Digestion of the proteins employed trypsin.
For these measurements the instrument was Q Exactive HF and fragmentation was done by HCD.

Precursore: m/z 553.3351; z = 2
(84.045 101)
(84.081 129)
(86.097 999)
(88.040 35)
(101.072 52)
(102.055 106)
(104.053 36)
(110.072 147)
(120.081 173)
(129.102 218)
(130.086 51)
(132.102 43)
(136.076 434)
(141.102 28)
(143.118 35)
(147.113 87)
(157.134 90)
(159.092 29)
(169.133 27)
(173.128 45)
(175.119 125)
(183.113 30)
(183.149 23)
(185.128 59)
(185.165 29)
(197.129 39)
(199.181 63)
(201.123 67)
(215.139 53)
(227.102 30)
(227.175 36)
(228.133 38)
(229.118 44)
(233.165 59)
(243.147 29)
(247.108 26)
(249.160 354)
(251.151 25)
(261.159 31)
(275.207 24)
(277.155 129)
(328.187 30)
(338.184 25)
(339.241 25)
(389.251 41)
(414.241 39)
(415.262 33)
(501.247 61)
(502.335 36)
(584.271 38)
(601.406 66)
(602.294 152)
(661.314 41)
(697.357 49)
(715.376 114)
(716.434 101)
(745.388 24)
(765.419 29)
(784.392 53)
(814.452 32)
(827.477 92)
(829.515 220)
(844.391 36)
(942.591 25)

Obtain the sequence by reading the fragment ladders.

Charge 2+ and m/z 553.3351 put the neutral mass of the precursor at 1104.656 Da.

y-ion series, C-terminus onward, starting at 19.018 (water plus a proton):
y1 147.113: +128.095 = K
y2 275.207: +128.094 = K
y3 389.251: +114.044 = N
y4 502.335: +113.084 = L/I
y5 601.406: +99.071 = V
y6 716.434: +115.028 = D
y7 829.515: +113.081 = L/I
y8 942.591: +113.076 = L/I
MH+ exceeds the last y ion by 163.07, corresponding to Y

The matching sequence is YLLDVLNKK, which has a calculated mass of 1104.654 Da. Telling L from I takes more than these masses.

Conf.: very strong, 99%
Matched peaks:
m/z 147.113: y1 +K
m/z 275.207: y2 +K
m/z 389.251: y3 +N
m/z 502.335: y4 +L
m/z 601.406: y5 +V
m/z 716.434: y6 +D
m/z 829.515: y7 +L
m/z 415.262: y7^2
m/z 942.591: y8 +L
m/z 277.155: b2 +YL
m/z 129.102: y1-H2O
m/z 130.086: y1-NH3
m/z 249.160: a2
m/z 199.181: internal LL-CO
m/z 201.123: internal LD-CO
m/z 227.175: internal LL
m/z 228.133: internal LN
m/z 229.118: internal LD
m/z 243.147: internal NK
m/z 328.187: internal LDV
m/z 84.081: immonium K-NH3
m/z 86.097: immonium L/I
m/z 88.040: immonium D
m/z 136.076: immonium Y